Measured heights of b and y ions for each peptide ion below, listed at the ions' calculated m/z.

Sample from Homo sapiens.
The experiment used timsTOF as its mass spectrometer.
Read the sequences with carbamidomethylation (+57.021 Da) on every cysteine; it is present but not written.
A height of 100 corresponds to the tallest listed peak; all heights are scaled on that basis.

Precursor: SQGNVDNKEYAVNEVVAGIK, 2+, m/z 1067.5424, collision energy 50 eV
387.162 (95.7%) = b4;
388.255 (100.0%) = y4;
486.231 (74.3%) = b5;
487.324 (54.3%) = y5;
715.301 (40.0%) = b7;
843.396 (74.3%) = b8;
1135.501 (14.3%) = b10

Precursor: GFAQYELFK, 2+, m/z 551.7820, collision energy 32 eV
276.134 (42.5%) = b3;
294.181 (71.6%) = y2;
404.193 (10.2%) = b4;
407.265 (56.7%) = y3;
536.308 (39.4%) = y4;
699.371 (29.1%) = y5;
827.430 (63.8%) = y6;
898.467 (100.0%) = y7

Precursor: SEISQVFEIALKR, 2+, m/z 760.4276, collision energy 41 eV
416.298 (30.6%) = y3;
417.198 (20.0%) = b4;
487.335 (57.8%) = y4;
545.257 (27.2%) = b5;
600.419 (100.0%) = y5;
729.462 (32.8%) = y6;
876.530 (50.0%) = y7;
975.599 (18.9%) = y8;
1103.657 (42.8%) = y9

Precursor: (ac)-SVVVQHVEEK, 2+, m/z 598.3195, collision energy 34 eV
276.155 (8.9%) = y2;
328.187 (100.0%) = b3;
405.198 (65.3%) = y3;
427.255 (36.6%) = b4;
504.266 (40.6%) = y4;
641.325 (100.0%) = y5;
692.373 (48.5%) = b6;
769.384 (100.0%) = y6;
791.441 (93.1%) = b7;
868.452 (66.4%) = y7;
920.484 (25.7%) = b8;
967.521 (49.5%) = y8;
1049.526 (42.6%) = b9

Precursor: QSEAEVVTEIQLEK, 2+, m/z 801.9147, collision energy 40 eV
276.155 (83.4%) = y2;
345.140 (58.3%) = b3;
389.239 (44.0%) = y3;
416.178 (41.7%) = b4;
517.298 (25.1%) = y4;
545.220 (72.0%) = b5;
630.382 (66.8%) = y5;
644.289 (31.4%) = b6;
743.357 (36.6%) = b7;
759.425 (46.9%) = y6;
844.405 (38.9%) = b8;
860.472 (52.6%) = y7;
959.541 (100.0%) = y8;
973.447 (32.6%) = b9;
1058.609 (50.9%) = y9;
1086.531 (48.0%) = b10;
1187.652 (45.7%) = y10;
1258.689 (14.3%) = y11;
1327.674 (32.0%) = b12;
1387.731 (10.9%) = y12